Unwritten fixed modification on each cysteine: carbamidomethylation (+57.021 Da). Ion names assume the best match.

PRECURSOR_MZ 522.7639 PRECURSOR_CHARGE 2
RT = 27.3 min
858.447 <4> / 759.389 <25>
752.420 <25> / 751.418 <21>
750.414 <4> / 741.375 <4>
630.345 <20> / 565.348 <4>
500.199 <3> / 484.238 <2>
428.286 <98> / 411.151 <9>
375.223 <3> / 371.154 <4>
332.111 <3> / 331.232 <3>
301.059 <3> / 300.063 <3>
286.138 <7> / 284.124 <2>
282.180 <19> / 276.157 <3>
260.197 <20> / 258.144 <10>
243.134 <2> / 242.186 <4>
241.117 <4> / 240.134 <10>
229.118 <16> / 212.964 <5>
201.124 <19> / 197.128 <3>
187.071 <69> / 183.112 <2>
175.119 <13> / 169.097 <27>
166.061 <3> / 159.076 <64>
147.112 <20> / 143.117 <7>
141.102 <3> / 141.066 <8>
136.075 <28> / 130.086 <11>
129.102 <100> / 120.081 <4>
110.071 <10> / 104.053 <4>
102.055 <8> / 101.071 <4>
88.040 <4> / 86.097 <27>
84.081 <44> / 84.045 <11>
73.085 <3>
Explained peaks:
| m/z | ion |
|---|---|
| 147.112 | y1 |
| 260.197 | y2 |
| 331.232 | y3 |
| 428.286 | y4 |
| 630.345 | y6 |
| 759.389 | y7 |
| 858.447 | y8 |
| 187.071 | b2 |
| 286.138 | b3 |
| 129.102 | y1-18 |
| 130.086 | y1-17 |
| 242.186 | y2-18 |
| 741.375 | y7-18 |
| 88.040 | a1 |
| 159.076 | a2 |
| 258.144 | a3 |
| 141.102 | internal PA-28 |
| 169.097 | internal PA |
| 201.124 | internal VE-28 |
| 229.118 | internal VE |
| 282.180 | internal PAL |
| 284.124 | internal DPA |
| 332.111 | internal ESD |
| 371.154 | internal SDPA |
| 84.045 | immonium E-18 |
| 84.081 | immonium K-17 |
| 86.097 | immonium L/I |
| 102.055 | immonium E |
Sequence: DAVESDPALK (prob. 99%)
Calculated mass: 1043.5135 Da
Matched intensity: 77%
Measured neutral mass: 1043.513 Da

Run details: Taxon: Hyphomicrobium sp. MC8b. Protein cleavage by trypsin. Run on Q Exactive HF.